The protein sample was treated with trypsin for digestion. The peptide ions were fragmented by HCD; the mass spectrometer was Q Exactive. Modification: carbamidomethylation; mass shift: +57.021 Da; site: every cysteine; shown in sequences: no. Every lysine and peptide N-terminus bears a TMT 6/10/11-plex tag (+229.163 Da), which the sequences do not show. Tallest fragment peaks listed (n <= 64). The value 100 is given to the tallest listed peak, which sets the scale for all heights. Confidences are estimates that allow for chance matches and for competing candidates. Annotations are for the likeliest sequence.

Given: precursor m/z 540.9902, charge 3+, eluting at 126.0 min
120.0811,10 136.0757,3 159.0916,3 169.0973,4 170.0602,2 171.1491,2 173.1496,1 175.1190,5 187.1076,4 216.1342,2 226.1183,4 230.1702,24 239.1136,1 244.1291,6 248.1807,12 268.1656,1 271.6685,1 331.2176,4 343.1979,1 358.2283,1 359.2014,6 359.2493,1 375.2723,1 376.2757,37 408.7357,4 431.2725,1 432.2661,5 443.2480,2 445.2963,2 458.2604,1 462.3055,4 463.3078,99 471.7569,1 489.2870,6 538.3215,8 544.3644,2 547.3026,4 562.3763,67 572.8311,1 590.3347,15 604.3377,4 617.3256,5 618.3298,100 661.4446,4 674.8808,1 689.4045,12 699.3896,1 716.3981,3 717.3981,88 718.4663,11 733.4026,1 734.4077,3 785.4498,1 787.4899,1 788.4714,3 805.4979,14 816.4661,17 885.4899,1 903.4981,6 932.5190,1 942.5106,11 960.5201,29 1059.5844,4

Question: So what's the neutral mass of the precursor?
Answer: A neutral mass of 1619.949 Da follows from (m/z − 1.00728) × 3.

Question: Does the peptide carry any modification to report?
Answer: Modifications to report: none.

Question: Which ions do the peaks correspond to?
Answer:
mz,ion
376.2757,y1 +K
463.3078,y2 +S
562.3763,y3 +V
661.4446,y4 +V
718.4663,y5 +G
805.4979,y6 +S
331.2176,b1 +T
432.2661,b2 +T
489.2870,b3 +G
618.3298,b4 +E
717.3981,b5 +V
816.4661,b6 +V
903.4981,b7 +S
960.5201,b8 +G
1059.5844,b9 +V
359.2493,y1-NH3
445.2963,y2-H2O
544.3644,y3-H2O
787.4899,y6-H2O
788.4714,y6-NH3
699.3896,b5-H2O
885.4899,b7-H2O
942.5106,b8-H2O
590.3347,a4
689.4045,a5
932.5190,a8
169.0973,int(VS-H2O)
187.1076,int(VS)
226.1183,int(VSG-H2O)
244.1291,int(VSG)
343.1979,int(VVSG)
230.1702,whole tag

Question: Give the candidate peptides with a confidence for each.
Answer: TTGEVVSGVVSK
Certainty: 99%